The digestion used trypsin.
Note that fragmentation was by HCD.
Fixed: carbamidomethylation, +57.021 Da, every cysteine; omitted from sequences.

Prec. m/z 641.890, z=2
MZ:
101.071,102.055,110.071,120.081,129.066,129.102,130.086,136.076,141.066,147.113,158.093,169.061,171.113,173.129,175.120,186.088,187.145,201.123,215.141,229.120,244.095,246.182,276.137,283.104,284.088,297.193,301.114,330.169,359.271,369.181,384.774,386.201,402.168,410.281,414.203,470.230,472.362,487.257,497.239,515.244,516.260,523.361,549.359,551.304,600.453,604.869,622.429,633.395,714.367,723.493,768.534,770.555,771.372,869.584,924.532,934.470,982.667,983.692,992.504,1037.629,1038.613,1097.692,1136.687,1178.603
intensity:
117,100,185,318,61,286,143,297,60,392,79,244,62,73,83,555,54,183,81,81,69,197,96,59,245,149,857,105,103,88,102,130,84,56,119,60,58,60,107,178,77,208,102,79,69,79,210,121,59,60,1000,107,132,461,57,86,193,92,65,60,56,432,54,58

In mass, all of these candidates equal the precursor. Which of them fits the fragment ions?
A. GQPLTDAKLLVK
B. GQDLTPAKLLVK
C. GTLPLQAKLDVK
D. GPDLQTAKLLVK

B, peptide GQDLTPAKLLVK. Series b and y, matched ions: 9 for A, 16 for B, 3 for C and 6 for D.

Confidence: 99%
Interpreted peaks:
  768.534 y7+
  301.114 b3+
  186.088 b2+
  869.584 y8+
  1097.692 y10+
  147.113 y1+
  129.102 y1-H2O+
  284.088 b3-NH3+
  169.061 b2-NH3+
  622.429 internal PAKLLV
  523.361 internal PAKLL
  246.182 y2+
  982.667 y9+
  201.123 internal DL-CO
  515.244 b5+
  297.193 internal PAK
  130.086 y1-NH3+
  414.203 b4+
  101.071 imm. Q
  497.239 b5-H2O+
  330.169 internal DLT
  359.271 y3+
  549.359 y10++
  384.774 y7++
  229.120 internal DL
  215.141 internal LT
  604.869 y11-NH3++
  158.093 a2+
  244.095 internal QD
  600.453 y5+
  487.257 a5+
  283.104 b3-H2O+
  924.532 b9+
  1136.687 b11+
  187.145 internal LT-CO